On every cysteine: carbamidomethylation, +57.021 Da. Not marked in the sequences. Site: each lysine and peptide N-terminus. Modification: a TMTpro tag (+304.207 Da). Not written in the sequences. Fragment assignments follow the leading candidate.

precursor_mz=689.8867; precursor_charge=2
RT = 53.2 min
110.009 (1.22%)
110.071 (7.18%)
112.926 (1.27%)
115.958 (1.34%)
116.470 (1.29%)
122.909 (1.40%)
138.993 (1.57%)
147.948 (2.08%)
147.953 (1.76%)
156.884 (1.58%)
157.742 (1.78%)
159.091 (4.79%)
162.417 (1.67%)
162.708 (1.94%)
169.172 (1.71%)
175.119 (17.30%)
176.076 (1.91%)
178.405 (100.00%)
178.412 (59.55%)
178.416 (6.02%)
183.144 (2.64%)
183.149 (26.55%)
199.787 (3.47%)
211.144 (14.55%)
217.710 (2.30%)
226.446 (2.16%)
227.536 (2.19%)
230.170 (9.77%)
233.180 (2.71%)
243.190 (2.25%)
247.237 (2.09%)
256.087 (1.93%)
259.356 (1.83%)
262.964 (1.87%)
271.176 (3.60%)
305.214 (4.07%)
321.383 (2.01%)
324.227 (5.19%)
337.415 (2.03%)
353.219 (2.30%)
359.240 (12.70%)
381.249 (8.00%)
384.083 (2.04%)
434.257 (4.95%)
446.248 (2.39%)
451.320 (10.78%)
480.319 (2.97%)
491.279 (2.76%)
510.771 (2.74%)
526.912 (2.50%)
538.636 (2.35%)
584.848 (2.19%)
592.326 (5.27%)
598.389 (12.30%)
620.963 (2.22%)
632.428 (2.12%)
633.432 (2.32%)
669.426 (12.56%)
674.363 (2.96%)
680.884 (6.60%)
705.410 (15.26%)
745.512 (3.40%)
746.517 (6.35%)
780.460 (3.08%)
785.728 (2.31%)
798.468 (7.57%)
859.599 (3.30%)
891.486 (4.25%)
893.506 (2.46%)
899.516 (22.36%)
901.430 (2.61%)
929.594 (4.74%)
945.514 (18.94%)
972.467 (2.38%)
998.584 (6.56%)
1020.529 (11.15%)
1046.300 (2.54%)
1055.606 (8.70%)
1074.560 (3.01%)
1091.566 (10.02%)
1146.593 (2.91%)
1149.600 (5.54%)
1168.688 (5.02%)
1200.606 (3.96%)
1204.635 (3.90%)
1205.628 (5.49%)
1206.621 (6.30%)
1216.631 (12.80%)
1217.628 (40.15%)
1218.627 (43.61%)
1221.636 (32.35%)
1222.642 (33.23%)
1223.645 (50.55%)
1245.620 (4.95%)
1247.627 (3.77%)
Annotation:
175.119 → y1
359.240 → y3
674.363 → y5
945.514 → y8
434.257 → b1
491.279 → b2
592.326 → b3
705.410 → b4
891.486 → b5
1020.529 → b6
1091.566 → b7
271.176 → y2-NH3
680.884 → precursor-H2O²⁺
159.091 → imm(W)
305.214 → cleaved tag
Best hit: EGTLWEALR - 99%
Theoretical neutral mass: 1377.7577 Da | Error: +0.8 ppm | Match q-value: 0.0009 | Source protein: Bifunctional peptidase and arginyl-hydroxylase JMJD5 (KDM8, Q8N371) | Protein positions: 15-23 | Organism: Homo sapiens | Precursor neutral mass: 1377.759 Da | Order not fixed by the main ion series: none

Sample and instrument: The sample under study is from Homo sapiens. Sample conditions: strain: HCT116; material: cell lysate; extract: soluble fraction after 48-58 °C heat gradient; multiplexed treatments: water control, O-acetyl-ADP-ribose, ADP-ribose, nicotinamide, NAD, AMP (1 mM each). The proteins were cleaved with trypsin. Instrument: Orbitrap Fusion Lumos (fragmentation by HCD).